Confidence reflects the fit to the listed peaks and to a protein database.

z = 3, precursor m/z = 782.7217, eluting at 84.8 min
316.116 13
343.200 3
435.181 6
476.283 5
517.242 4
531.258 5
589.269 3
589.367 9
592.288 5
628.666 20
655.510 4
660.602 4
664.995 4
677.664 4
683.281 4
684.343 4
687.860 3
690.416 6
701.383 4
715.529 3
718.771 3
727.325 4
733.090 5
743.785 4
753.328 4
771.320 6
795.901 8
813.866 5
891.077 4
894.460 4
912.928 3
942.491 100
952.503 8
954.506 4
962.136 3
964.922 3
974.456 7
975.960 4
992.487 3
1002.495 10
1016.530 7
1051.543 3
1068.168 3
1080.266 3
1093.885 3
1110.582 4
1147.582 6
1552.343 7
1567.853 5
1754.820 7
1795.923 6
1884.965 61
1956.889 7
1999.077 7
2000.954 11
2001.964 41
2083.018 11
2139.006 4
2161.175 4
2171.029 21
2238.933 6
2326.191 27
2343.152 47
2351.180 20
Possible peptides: {"DEAFPPVPQSLGYKDLGPNSSK": "60%"}
Neutral mass: 2345.143 Da
Assigned peaks: 795.901 y15^2, 942.491 y18^2, 1051.543 y20^2, 316.116 b3, 1147.582 y11-H2O

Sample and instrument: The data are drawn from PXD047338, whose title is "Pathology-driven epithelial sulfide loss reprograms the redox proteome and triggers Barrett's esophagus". Sampled organism(s): Homo sapiens. Conditions of this sample: material: esophageal biopsy. The proteins had been digested by trypsin. Measured on timsTOF Pro 2.